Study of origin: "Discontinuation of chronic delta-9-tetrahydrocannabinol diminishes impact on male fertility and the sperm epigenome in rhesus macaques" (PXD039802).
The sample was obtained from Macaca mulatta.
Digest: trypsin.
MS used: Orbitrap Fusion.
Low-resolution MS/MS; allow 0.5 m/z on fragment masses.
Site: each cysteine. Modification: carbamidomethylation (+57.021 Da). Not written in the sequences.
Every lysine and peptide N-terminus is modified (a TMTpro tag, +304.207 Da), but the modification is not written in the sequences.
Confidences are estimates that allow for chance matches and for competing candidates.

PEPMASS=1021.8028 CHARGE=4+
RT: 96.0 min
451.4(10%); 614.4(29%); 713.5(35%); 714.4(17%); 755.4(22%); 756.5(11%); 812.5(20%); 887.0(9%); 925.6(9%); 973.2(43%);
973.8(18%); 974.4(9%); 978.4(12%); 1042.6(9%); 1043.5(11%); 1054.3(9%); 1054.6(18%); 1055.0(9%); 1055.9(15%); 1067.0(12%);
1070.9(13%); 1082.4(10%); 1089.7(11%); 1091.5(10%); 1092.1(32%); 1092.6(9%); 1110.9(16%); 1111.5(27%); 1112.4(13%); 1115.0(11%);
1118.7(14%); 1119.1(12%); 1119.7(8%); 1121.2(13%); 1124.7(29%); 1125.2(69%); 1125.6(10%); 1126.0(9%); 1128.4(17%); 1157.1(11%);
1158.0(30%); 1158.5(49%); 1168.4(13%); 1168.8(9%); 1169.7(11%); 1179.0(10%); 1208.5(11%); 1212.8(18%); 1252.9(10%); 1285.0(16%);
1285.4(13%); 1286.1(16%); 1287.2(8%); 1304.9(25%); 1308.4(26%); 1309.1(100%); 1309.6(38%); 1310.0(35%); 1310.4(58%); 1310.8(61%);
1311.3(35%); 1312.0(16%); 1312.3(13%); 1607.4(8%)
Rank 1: AYTDLSRPYSLFSYNTQGKDNELVVYK
Reliability: secure, 99%
Modified residues: only the fixed ones
Chemical formula: C168[13C]21H290N38[15N]6O55
Theoretical neutral mass: 4083.1775 Da
Mass error: +1.1 ppm
Explained intensity: 27%
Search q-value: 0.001
Protein's organism: Macaca mulatta
Measured neutral mass: 4083.182 Da
Fragment ions:
973.2	b20^3+
713.5	y3
1158.0	b25^3+
614.4	y2
1111.5	b7
1304.9	y17-H2O^2+
755.4	b4
812.5	y4
1054.6	y6
714.4	y3 M+1
1110.9	y23^3+
1112.4	b7 M+1
1208.5	b8
756.5	b4 M+1
451.4	y1
925.6	y5
1168.8	y7
887.0	y10^2+